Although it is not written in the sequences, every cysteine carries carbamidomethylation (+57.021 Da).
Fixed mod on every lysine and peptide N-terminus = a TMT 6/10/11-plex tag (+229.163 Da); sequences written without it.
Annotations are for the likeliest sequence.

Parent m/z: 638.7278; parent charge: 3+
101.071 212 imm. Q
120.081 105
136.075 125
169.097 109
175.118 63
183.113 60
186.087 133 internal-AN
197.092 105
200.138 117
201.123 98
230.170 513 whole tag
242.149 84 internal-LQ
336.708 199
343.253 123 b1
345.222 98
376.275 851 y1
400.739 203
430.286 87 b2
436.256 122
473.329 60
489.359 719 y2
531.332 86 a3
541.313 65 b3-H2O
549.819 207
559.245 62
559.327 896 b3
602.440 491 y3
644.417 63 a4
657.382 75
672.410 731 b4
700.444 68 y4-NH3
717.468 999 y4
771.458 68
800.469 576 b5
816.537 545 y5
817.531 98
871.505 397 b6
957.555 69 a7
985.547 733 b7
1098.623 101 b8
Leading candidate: ISELQANIVN(+0.98)LLK, 0.99
Molecular formula: C81[13C]8H154N18[15N]2O25
Calculated monoisotopic mass: 1913.1603 Da
Precursor mass error: +0.7 ppm
Matched intensity: 81%
Cleavages seen: 12 of 12
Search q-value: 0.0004
Neutral mass: 1913.162 Da
Stretches of unproven order: none

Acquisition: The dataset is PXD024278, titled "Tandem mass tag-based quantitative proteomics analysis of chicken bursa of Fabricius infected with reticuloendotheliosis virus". The sample material stems from Gallus gallus. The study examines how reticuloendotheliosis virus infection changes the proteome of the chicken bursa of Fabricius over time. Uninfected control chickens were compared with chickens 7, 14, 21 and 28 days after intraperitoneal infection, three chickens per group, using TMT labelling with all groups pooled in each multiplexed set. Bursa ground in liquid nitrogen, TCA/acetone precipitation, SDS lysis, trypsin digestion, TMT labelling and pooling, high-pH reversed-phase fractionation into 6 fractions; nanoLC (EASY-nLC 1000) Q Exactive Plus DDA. Conditions of this sample: strain: specific-pathogen-free chicken; material: bursa of Fabricius; fraction: 5. Digestion was done with trypsin. The fragmentation method was HCD, and the measurements were made on Q Exactive Plus.